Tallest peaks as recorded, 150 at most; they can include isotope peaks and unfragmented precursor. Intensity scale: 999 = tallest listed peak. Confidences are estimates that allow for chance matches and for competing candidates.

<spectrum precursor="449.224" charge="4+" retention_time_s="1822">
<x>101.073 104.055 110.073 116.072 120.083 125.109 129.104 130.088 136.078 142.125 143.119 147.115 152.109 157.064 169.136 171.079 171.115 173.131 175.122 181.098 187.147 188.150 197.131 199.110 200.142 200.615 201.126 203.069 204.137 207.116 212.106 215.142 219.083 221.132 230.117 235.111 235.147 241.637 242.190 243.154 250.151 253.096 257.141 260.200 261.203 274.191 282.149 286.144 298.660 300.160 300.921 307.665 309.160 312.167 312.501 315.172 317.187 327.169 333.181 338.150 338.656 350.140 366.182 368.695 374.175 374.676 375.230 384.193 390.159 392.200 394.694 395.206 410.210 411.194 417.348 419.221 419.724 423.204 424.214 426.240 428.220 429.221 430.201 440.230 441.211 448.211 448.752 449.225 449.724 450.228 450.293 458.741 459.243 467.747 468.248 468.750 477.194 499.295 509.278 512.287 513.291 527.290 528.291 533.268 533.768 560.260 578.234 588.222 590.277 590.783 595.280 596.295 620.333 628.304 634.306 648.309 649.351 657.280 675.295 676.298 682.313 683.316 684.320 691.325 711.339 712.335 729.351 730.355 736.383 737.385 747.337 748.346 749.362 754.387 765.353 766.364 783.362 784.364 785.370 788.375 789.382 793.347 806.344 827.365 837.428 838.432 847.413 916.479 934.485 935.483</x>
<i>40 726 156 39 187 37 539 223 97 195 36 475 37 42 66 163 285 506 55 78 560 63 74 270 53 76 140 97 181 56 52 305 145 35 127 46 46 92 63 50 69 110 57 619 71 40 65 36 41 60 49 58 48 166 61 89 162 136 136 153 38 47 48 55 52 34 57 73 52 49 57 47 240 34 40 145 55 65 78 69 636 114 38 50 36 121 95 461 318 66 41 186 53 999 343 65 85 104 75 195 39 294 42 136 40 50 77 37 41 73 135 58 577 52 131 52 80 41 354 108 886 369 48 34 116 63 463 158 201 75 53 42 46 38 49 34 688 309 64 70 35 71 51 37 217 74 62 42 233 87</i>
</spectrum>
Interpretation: TPTQVSDMPTSHHDLK - 98%
Modified residues: none; Elemental formula: C75H120N22O27S; Theoretical neutral mass: 1792.8414 Da; Bonds covered: 14 of 15; Precursor neutral mass: 1792.867 Da; Residues whose order the peaks leave open: T1-P2
Fragment assignments:
imm. Q 101.073
imm. M 104.055
imm. H 110.073
y1-H2O 129.104
y1-NH3 130.088
y1 147.115
a2 171.115
b2-H2O 181.098
b2 199.110
int. SD 203.069
int. TQ-H2O 212.106
int. TQ 230.117
y2-H2O 242.190
int. HD 253.096
y2 260.200
y2 13C 261.203
b3-H2O 282.149
int. PTS 286.144
b3 300.160
int. PTQ-H2O 309.160
y8^3+ 312.167
y8^3+ 13C 312.501
int. QVS 315.172
int. PTQ 327.169
int. HDL 366.182
y6^2+ 368.695
y3 375.230
int. HHD 390.159
b4-H2O 410.210
b4-NH3 411.194
y7^2+ 419.221
y7^2+ 13C 419.724
y11^3+ 423.204
int. PTQV 426.240
b4 428.220
b4 13C 429.221
int. QVSD 430.201
p^4+ 449.225
y8-H2O^2+ 458.741
y8-H2O^2+ 13C 459.243
y8^2+ 467.747
y8^2+ 13C 468.248
y8^2+ 13C2 468.750
int. SHHD 477.194
a5 499.295
b5-H2O 509.278
y4 512.287
y4 13C 513.291
b5 527.290
b5 13C 528.291
y9^2+ 533.268
y9^2+ 13C 533.768
y10^2+ 590.783
int. PTQVSD 628.304
y5 649.351
int. PTSHHD 675.295
int. PTSHHD 13C 676.298
b7-H2O 711.339
b7 729.351
b7 13C 730.355
y6 736.383
y6 13C 737.385
y7 837.428
y7 13C 838.432
y8-H2O 916.479
y8 934.485
y8 13C 935.483

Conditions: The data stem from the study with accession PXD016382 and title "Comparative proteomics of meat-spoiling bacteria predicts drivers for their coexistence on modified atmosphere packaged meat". Sample conditions: material: bacterial cells; medium: meat simulation medium; time: exponential growth phase. The proteins were cleaved with trypsin. Acquisition: HCD on Q Exactive HF-X.